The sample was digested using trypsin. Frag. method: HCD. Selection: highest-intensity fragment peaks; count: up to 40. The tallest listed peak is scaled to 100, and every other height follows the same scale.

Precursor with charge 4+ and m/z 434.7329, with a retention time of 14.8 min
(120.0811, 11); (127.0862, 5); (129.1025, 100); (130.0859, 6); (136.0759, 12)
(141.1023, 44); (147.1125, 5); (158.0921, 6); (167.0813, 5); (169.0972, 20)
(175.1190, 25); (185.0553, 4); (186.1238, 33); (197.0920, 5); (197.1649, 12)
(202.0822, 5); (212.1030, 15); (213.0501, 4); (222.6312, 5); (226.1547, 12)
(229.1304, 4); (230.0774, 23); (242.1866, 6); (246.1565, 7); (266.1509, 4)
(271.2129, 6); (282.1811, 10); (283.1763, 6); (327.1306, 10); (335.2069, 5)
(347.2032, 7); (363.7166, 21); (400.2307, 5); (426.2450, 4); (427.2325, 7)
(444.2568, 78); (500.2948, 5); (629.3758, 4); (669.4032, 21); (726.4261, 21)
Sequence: KIPNDNDNVPK[Carbamidomethyl]PTAR
Estimated probability: 80%
Other candidates: [Carbamidomethyl]-KIPNDNDNVPKPTAR, 5%; another sequence or form, 15%
Measured neutral mass: 1734.902 Da
Ion assignments (top candidate):
y1 +R 175.12
y2 +A 246.16
y3 +T 347.20
y4 +P 444.26
y4^2 222.63
y5 +K[Carbamidomethyl] 629.38
y6 +P 726.43
y6^2 363.72
b2 +KI 242.19
y1-NH3 158.09
y2-NH3 229.13
y4-H2O 426.25
y4-NH3 427.23
int PND 327.13